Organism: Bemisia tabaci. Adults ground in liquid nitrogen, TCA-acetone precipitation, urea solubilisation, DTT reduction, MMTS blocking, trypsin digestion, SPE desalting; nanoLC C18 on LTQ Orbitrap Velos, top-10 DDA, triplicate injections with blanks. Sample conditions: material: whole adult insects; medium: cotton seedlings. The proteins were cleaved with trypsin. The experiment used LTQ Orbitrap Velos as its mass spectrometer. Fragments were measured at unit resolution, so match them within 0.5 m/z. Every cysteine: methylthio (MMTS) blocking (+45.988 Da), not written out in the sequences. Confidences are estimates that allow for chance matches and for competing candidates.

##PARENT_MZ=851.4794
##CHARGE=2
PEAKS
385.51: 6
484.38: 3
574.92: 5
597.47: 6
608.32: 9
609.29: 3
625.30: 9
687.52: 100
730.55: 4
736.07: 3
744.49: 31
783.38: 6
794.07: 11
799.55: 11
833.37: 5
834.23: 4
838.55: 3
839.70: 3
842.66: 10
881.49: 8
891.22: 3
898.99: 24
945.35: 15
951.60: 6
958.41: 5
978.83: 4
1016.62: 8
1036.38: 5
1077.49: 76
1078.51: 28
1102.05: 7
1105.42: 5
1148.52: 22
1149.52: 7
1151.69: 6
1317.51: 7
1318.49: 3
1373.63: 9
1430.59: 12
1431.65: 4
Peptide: DVNPQAPVHFLVIPR
Probability: 99%
Modifications: none
Molecular formula: C79H124N22O20
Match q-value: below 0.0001
Neutral mass: 1700.944 Da
Residues whose order the peaks leave open: V2-N3, P4-Q5, P7-V8, P14-R15
Fragment assignments:
484.38  y_4
597.47  y_5
881.49  y_7
1077.49  y_9
1148.52  y_10
574.92  y_10(2+)
1373.63  y_12
687.52  y_12(2+)
794.07  y_14(2+)
625.30  b_6
958.41  b_9
1105.42  b_10
1317.51  b_12
1430.59  b_13
608.32  b_6-NH3
744.49  y_6 or y_13(2+)
842.66  p-H2O(2+)
609.29  b_6-NH3+i
1078.51  y_9+i
1149.52  y_10+i
1318.49  b_12+i
1431.65  b_13+i